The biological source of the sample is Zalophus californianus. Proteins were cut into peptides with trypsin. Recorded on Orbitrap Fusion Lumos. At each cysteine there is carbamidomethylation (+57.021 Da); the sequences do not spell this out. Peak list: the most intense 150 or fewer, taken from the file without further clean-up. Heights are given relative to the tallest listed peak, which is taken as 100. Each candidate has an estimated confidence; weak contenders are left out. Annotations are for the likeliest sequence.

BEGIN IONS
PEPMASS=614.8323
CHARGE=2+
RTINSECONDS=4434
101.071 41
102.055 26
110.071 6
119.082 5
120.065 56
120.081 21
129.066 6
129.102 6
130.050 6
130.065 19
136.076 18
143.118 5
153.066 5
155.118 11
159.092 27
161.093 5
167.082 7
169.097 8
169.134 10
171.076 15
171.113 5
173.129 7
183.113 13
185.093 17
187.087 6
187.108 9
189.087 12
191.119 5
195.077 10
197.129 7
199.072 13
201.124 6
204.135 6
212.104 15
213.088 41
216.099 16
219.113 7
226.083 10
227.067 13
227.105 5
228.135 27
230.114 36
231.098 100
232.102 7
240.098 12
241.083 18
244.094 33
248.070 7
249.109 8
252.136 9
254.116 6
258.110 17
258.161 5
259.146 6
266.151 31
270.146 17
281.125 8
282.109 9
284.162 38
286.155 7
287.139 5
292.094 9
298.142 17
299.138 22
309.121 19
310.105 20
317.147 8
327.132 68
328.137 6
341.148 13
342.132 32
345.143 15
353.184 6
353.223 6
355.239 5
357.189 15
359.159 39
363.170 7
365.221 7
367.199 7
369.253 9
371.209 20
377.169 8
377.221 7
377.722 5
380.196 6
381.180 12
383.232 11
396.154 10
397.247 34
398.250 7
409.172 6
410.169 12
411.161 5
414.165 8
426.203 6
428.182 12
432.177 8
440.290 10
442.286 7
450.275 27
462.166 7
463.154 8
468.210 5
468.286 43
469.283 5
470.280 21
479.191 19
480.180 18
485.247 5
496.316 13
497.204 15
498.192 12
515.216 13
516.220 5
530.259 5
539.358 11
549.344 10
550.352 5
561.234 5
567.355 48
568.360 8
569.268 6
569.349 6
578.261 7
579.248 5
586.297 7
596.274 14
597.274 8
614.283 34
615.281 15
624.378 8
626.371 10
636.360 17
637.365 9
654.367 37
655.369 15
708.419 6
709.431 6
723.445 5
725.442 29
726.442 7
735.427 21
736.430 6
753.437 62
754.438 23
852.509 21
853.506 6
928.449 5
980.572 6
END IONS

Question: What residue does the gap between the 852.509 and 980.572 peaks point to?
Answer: For a gap of 128.063, the match is glutamine (Q), with residue mass 128.059.

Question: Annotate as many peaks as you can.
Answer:
| m/z | ion |
|---|---|
| 120.065 | y1+ |
| 249.109 | y2+ |
| 377.169 | y3+ |
| 197.129 | b2+ |
| 284.162 | b3+ |
| 383.232 | b4+ |
| 496.316 | b5+ |
| 567.355 | b6+ |
| 753.437 | b7+ |
| 852.509 | b8+ |
| 980.572 | b9+ |
| 102.055 | y1-H2O+ |
| 231.098 | y2-H2O+ |
| 359.159 | y3-H2O+ |
| 266.151 | b3-H2O+ |
| 365.221 | b4-H2O+ |
| 549.344 | b6-H2O+ |
| 735.427 | b7-H2O+ |
| 169.134 | a2+ |
| 539.358 | a6+ |
| 725.442 | a7+ |
| 371.209 | internal LAW |
| 397.247 | internal PSVL |
| 468.286 | internal PSVLA |
| 470.280 | internal VLAW |
| 654.367 | internal PSVLAW |
| 101.071 | Imm-Q |
| 159.092 | Imm-W |
| 232.102 | y2-H2O+ isotope |
| 398.250 | internal PSVL isotope |
| 550.352 | b6-H2O+ isotope |
| 568.360 | b6+ isotope |
| 655.369 | internal PSVLAW isotope |
| 726.442 | a7+ isotope |
| 736.430 | b7-H2O+ isotope |
| 754.438 | b7+ isotope |
| 853.506 | b8+ isotope |

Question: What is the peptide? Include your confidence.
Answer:
  VPSVLAWVQET (99%)

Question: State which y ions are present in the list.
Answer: y1, y2 and y3.

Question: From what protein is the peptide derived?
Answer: Haptoglobin (LOC113935937, A0A6J2EZV6), residues 380 to 390.

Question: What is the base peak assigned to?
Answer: Peak at m/z 231.098, assigned y2-H2O+: the last 2 residues (ET), charge 1+ after loss of water.